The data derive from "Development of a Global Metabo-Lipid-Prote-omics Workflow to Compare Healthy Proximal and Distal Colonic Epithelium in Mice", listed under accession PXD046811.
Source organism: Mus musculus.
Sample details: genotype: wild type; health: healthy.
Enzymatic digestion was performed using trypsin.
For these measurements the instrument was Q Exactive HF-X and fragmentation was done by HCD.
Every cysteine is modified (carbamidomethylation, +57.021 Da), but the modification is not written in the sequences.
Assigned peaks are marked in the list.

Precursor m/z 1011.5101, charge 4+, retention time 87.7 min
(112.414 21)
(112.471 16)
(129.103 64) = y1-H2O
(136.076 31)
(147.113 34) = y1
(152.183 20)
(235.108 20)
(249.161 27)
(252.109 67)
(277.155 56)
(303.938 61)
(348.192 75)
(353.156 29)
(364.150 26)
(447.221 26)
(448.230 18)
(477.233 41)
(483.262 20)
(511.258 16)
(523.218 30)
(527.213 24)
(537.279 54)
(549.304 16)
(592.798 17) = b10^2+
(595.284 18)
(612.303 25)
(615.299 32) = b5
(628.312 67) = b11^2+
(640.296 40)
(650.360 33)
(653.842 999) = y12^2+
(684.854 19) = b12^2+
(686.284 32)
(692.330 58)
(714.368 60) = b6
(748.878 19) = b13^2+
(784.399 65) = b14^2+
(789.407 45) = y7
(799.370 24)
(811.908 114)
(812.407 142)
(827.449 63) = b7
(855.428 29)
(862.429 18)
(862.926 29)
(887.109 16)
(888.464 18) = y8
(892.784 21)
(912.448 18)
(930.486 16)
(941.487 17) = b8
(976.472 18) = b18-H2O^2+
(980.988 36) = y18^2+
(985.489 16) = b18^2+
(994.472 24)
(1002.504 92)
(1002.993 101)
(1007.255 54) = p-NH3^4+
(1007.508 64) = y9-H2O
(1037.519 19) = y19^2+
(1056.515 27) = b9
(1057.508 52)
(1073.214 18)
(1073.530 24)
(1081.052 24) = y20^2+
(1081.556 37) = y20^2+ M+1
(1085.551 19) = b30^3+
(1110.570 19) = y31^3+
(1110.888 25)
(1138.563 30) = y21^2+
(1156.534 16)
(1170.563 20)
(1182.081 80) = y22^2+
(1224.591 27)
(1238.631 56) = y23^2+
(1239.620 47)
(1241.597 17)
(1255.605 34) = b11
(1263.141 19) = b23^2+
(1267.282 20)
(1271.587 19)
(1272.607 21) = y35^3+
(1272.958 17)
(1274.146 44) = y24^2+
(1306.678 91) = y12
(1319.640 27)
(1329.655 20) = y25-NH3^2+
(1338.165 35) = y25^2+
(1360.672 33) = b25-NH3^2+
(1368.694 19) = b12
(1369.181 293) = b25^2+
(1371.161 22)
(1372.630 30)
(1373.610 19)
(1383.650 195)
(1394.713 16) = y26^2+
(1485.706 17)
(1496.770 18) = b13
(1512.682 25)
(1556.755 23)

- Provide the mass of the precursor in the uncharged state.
  The m/z less the proton mass (1.00728), all multiplied by 4, is 4042.011 Da.

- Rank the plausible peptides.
  KVEEEVINDQALQALSDSLGTRQPDPPSHVSQAEQVK
Match confidence: 99%
Another precursor seems to contribute: LYAYEPSDTALLYDNM[Oxidation]K/2 at m/z 1011.97, with 277.155 is b2; 348.192 is b3; 511.258 is b4; 523.218 is y4; 640.296 is b5; 686.284 is y5; 799.370 is y6; 912.448 is y7; 1383.650 is y12; 1512.682 is y13